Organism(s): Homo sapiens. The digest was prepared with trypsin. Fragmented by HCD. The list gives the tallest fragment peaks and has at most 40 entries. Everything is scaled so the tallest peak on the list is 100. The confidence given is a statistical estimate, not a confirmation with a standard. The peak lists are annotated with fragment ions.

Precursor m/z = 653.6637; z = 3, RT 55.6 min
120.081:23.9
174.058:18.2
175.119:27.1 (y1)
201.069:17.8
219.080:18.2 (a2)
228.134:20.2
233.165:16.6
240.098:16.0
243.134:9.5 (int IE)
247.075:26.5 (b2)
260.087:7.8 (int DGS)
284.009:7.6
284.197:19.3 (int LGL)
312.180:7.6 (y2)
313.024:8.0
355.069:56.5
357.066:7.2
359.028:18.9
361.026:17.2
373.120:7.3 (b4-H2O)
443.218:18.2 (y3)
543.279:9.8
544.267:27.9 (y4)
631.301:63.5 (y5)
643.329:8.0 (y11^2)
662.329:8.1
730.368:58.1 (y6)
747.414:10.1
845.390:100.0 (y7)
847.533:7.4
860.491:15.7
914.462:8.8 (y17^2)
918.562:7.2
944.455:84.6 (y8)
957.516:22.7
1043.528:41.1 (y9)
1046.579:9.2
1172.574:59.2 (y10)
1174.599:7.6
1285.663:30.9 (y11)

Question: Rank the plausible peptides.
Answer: MDGSLGLIEVVDVSTMHR - 99%

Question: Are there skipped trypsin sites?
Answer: No site was missed.

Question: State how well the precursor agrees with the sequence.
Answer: Using the theoretical m/z of 653.6607, one obtains an error of +4.7 ppm.